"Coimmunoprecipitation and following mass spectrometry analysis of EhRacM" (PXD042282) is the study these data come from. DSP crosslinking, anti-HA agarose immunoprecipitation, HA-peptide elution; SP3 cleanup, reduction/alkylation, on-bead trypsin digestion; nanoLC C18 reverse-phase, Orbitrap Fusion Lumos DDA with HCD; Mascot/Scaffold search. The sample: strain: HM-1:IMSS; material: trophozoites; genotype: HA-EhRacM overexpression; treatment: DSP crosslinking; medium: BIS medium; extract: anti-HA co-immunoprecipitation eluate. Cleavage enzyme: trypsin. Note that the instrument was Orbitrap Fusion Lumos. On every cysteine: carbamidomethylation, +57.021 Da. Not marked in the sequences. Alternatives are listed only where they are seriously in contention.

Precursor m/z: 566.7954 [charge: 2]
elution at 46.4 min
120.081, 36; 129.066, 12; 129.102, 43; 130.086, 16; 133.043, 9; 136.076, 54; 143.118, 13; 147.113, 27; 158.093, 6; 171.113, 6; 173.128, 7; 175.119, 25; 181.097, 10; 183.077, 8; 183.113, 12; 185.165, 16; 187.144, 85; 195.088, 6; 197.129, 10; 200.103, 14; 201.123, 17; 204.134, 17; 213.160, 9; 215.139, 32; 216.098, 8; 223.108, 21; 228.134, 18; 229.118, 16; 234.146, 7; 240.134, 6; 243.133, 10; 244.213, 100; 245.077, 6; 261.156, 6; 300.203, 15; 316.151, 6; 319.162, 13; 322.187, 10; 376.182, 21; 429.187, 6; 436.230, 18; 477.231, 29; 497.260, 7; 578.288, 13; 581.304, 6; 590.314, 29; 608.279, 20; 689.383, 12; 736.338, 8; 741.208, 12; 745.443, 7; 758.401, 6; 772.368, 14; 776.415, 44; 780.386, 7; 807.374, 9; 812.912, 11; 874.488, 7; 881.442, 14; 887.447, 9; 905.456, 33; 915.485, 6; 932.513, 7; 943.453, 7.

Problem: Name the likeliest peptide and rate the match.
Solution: GAVESVLTGN[Deamidated]GK
Match confidence: very strong
Competing matches: none in contention

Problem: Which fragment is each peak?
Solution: 776.415 is y_8, 129.102 is y_1-H2O, 905.456 is y_9, 477.231 is y_5, 590.314 is y_6, 147.113 is y_1, 376.182 is y_4, 228.134 is b_3, 204.134 is y_2, 130.086 is y_1-NH3, 319.162 is y_3, 689.383 is y_7, 129.066 is b_2, 887.447 is y_9-H2O, 758.401 is y_8-H2O, 316.151 is internal-VES